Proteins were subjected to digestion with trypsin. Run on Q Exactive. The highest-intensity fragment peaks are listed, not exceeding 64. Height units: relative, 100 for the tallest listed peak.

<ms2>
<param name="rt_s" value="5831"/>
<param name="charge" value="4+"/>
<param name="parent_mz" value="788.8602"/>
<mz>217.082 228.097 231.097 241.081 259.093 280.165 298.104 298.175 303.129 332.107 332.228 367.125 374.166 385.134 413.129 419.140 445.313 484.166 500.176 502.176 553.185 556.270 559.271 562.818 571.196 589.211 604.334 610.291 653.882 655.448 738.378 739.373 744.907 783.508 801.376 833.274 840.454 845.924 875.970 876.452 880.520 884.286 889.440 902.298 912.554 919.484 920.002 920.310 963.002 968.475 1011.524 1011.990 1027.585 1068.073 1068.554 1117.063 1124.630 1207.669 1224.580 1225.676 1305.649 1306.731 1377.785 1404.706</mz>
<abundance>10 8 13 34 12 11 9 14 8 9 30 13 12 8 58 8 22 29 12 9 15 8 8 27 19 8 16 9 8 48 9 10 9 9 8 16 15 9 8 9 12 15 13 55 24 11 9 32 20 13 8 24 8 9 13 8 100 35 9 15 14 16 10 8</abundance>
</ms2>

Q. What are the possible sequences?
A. EEGDASEDSPLSSASSQAVT[Phospho]PDEQPILGKK (0.99)

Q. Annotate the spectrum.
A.
217.082 → internal SE
231.097 → a2
241.081 → b2-H2O
259.093 → b2
280.165 → internal SPL-H2O
298.104 → b3-H2O
298.175 → internal SPL
303.129 → internal SSQ
332.107 → internal SED
332.228 → y3
374.166 → internal ASSQ
413.129 → b4-H2O
419.140 → internal SEDS
445.313 → y4
484.166 → b5-H2O
502.176 → b5
562.818 → y10++
571.196 → b6-H2O
589.211 → b6
604.334 → y11-H3PO4++
655.448 → y6
738.378 → y13++
783.508 → y7
833.274 → b8
840.454 → y16-H3PO4++
845.924 → y15++
875.970 → y17-H3PO4++
889.440 → y16++
902.298 → b9-H2O
912.554 → y8
919.484 → y18-H3PO4++
920.310 → b9
963.002 → y19-H3PO4++
968.475 → y18++
1011.990 → y19++
1027.585 → y9
1068.073 → y21-H3PO4++
1117.063 → y21++
1124.630 → y10
1207.669 → y11-H3PO4
1305.649 → y11
1306.731 → y12-H3PO4
1377.785 → y13-H3PO4
1404.706 → y12

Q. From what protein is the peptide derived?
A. Ermin (ERMN, A0A1D5Q5I2, Macaca mulatta), residues 254 to 283 (not unique: other genes encoding it, 1).

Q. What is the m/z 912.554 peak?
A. What appears at m/z 912.554 is y8, namely the last 8 residues (EQPILGKK), charge 1+.

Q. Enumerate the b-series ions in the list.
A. b2, b5, b6, b8 and b9.

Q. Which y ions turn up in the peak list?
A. y3, y4, y6, y7, y8, y9, y10, y11, y12, y13, y15, y16, y18, y19 and y21.